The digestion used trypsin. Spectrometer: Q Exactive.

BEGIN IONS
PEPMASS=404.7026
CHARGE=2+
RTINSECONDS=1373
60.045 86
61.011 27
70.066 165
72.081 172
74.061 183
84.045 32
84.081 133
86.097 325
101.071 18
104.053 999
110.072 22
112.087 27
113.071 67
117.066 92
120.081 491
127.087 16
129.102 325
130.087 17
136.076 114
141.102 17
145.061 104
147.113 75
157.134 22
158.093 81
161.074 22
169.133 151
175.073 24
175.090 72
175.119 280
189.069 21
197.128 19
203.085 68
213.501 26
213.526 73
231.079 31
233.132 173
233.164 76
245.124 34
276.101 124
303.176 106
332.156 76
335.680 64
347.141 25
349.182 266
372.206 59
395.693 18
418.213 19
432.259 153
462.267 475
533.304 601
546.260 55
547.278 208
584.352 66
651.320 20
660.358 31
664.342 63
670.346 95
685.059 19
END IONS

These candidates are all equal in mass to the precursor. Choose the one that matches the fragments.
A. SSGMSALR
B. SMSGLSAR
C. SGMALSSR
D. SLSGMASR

Option: C; peptide: SGMALSSR. The number of matched b and y ions is 2 for A, 1 for B, 8 for C and 1 for D.

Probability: 99%
Peak labels: 60.045 a(1); 86.097 imm L/I; 104.053 imm M; 112.087 imm R-NH3; 117.066 a(2); 145.061 b(2); 158.093 y(1)-NH3; 161.074 internal GM-CO; 175.073 internal SS; 175.090 internal MA-CO; 175.119 y(1); 189.069 internal GM; 203.085 internal MA; 245.124 y(2)-NH3; 276.101 b(3); 332.156 y(3)-NH3; 347.141 b(4); 349.182 y(3); 395.693 p-H2O++; 462.267 y(4); 533.304 y(5); 664.342 y(6)